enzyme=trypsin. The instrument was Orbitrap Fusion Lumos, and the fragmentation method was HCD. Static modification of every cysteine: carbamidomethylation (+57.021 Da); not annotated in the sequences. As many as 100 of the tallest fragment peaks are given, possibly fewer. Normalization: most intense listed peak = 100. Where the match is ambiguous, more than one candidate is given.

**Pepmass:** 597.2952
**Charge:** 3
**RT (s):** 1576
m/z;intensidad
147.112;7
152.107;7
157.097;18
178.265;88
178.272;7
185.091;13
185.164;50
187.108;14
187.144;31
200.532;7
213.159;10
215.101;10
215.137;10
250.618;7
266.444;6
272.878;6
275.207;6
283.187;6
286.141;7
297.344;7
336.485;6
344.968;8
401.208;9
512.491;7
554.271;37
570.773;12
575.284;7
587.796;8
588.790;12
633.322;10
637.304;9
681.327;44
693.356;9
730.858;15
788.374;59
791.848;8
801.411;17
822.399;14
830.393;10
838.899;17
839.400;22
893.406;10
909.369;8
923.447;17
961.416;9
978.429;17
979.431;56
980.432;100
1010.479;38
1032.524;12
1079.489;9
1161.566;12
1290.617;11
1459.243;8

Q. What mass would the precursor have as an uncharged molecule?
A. 1788.864 Da, from (m/z − 1.00728) × 3.

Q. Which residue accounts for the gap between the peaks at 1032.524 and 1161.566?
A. Observed 129.042, residue mass 129.043, matched to glutamate (E).

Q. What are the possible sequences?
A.
#1 LTDVAEECQNNQLKK (prob. 0.99)

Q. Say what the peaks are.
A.
ion	m/z
y13++	788.37
y11++	681.33
a2	187.14
y14++ isotope	839.40
y14++	838.90
y12++	730.86
b14++	822.40
y9	1161.57
y8	1032.52
y10	1290.62
y14-NH3++	830.39
b2	215.14
y10-NH3++	637.30
DVA internal	286.14
y1	147.11
y2	275.21